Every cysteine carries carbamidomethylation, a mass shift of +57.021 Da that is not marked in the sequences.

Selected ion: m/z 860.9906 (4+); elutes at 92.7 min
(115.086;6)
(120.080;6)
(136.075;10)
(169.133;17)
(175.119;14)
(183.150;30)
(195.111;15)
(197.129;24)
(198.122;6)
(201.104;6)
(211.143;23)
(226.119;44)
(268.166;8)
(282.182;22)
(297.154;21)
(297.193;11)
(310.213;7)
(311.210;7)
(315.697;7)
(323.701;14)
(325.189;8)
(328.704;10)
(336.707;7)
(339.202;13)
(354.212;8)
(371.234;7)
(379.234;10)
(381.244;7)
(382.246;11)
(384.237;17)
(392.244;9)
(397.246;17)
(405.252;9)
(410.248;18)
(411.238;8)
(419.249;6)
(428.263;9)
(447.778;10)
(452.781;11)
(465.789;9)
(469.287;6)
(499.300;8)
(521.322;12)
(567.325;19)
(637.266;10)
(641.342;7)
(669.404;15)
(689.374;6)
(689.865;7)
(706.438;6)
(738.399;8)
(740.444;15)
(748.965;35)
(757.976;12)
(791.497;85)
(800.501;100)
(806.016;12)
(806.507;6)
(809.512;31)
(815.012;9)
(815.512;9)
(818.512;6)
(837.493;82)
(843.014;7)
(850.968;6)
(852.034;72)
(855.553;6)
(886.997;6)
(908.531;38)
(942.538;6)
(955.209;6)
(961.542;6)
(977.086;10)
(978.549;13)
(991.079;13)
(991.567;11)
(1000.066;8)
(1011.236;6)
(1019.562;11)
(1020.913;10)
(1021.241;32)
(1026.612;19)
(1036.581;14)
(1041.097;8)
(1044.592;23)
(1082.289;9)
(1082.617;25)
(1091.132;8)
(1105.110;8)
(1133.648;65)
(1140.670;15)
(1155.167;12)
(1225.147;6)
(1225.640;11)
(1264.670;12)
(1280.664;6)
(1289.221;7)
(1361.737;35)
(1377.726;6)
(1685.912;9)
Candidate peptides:
  VPLAGAAGGPGIGR[+28.0313]AAGR[+28.0313]GIPAGVPMPQAPAGLAGPVR: 0.30
Measured neutral mass: 3439.933 Da
Marked peaks: y9 837.493, y12 1133.648, internal PAG 226.119, y10 908.531, y14 1361.737, y34+++ iso1 1021.241, y36+++ iso1 1082.617, b2 197.129, y35+++ 1044.592, internal PLA 282.182, internal PQA 297.154, y12++ 567.325, y4-H2O 410.248, internal GR[+28.0313]AA 384.237, a2 169.133, y8 740.444, y7 669.404, y1 175.119, y11 1036.581, internal PLAG 339.202, b23++ 991.079, y13 1264.670, y11-NH3 1019.562, y34+++ 1020.913, y18 1685.912, y36+++ 1082.289, y4 428.263, internal PGI 268.166, internal GPGI 325.189, y4-NH3 411.238, y3-NH3 354.212, y5 499.300, y3 371.234, b4 381.244, b3 310.213, b12 961.542, y9++ 419.249

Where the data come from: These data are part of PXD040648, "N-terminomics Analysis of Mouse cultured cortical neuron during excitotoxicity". organism=Mus musculus. Experimental condition: strain: C57BL/6; material: primary cortical neurons (embryonic, 7 days in vitro); medium: neurobasal medium with B27; extract: N-terminal peptide enrichment (TAILS); fraction: fraction 1. enzyme=trypsin. The instrument in this experiment was LTQ Orbitrap; ions were fragmented by HCD.